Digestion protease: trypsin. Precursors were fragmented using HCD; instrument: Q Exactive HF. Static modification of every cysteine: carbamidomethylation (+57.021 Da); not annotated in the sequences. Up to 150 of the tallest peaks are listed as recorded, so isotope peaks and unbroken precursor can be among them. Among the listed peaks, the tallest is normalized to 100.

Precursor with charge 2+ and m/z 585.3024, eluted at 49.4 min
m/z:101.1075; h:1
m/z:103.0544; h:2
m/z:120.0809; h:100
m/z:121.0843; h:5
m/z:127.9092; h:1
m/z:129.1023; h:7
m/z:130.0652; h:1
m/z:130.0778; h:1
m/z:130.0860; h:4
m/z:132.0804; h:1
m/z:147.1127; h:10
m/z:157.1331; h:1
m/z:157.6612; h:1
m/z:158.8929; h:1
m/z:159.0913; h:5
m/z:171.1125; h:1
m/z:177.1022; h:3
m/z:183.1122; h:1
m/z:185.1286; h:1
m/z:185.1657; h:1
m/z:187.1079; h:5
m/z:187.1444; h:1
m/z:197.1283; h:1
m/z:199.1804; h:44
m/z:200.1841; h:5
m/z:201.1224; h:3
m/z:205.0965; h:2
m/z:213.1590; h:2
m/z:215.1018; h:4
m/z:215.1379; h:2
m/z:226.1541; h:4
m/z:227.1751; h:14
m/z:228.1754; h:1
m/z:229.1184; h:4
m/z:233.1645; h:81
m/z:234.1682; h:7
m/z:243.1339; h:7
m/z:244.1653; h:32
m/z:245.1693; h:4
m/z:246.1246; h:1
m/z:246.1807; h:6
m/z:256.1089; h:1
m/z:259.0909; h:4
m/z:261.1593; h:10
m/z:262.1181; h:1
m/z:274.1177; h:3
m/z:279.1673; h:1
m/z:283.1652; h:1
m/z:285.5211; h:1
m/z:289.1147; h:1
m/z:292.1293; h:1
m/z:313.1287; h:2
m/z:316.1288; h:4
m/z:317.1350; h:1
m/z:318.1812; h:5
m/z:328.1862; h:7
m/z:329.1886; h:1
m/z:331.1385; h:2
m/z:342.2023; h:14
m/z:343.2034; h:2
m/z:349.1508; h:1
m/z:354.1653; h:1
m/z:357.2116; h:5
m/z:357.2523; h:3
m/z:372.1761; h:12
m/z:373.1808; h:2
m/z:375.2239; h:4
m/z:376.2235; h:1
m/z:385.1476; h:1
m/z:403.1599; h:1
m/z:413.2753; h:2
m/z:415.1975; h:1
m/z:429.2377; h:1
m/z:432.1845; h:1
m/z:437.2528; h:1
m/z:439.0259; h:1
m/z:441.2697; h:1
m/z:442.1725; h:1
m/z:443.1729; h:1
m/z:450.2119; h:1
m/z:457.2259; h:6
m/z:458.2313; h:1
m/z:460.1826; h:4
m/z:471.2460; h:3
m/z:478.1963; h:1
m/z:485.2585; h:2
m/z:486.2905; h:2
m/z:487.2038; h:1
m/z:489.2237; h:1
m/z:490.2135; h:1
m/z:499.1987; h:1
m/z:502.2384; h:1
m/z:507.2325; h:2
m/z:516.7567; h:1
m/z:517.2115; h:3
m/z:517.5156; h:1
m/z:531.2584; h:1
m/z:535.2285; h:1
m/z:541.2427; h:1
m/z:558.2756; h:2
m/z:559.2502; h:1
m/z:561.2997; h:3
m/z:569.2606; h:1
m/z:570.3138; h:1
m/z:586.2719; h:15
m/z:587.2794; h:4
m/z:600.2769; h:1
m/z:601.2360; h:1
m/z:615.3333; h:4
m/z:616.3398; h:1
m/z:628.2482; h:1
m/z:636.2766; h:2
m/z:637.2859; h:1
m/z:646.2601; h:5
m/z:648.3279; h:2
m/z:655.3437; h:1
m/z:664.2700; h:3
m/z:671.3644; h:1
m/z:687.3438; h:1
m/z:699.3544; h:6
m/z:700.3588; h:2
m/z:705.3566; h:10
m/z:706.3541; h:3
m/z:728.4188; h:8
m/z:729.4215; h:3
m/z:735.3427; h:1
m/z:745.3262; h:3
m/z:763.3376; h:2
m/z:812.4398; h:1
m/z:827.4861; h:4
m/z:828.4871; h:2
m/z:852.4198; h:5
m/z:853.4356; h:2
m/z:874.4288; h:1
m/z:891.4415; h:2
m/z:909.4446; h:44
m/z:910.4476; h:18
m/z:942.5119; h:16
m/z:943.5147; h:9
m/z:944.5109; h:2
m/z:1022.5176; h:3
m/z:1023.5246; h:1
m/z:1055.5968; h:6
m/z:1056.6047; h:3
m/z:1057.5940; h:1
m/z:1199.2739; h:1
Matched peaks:
* 120.0809 = immonium F
* 233.1645 = a2
* 909.4446 = y8
* 910.4476 = y8+i
* 261.1593 = b2
* 147.1127 = y1
* 705.3566 = y6
* 234.1682 = a2+i
* 129.1023 = y1-H2O
* 246.1807 = y2
* 852.4198 = y7
* 121.0843 = immonium F+i
* 159.0913 = immonium W
* 357.2116 = y3-H2O
* 318.1812 = b3
* 375.2239 = y3
* 460.1826 = internal-GSWE
* 316.1288 = internal-WE
* 130.0860 = y1-NH3
* 229.1184 = internal-EV
* 561.2997 = y4
* 1022.5176 = y9
* 201.1224 = internal-EV-CO
* 177.1022 = internal-GF-CO
* 706.3541 = y6+i
* 274.1177 = internal-SW
* 205.0965 = internal-GF
* 331.1385 = internal-GSW
* 313.1287 = internal-GSW-H2O
* 648.3279 = y5
* 891.4415 = y8-H2O
* 171.1125 = internal-IG
* 349.1508 = internal-GFGS
* 262.1181 = internal-GFG
* 246.1246 = internal-SW-CO
* 1023.5246 = y9+i
* 687.3438 = y6-H2O
* 101.1075 = immonium K
* 415.1975 = internal-WEV
* 317.1350 = internal-WE+i
* 403.1599 = internal-SWE
* 385.1476 = internal-SWE-H2O
* 376.2235 = y3+i
* 256.1089 = internal-SW-H2O
* 292.1293 = internal-FGS
Candidates, best first: {"FIGFGSWEVK": "secure"}
Molecular formula: C58H80N12O14 | Theoretical neutral mass: 1168.5917 Da | Bonds covered: 9 of 9 | Precursor neutral mass: 1168.590 Da
Another precursor seems to contribute: ILDVLEEIPK (2+), giving b2 227.1751, y2 244.1653, b3 342.2023, b4 441.2697, y4 486.2905, y5 615.3333, y6 728.4188, b7 812.4398, y7 827.4861, y8 942.5119, y9 1055.5968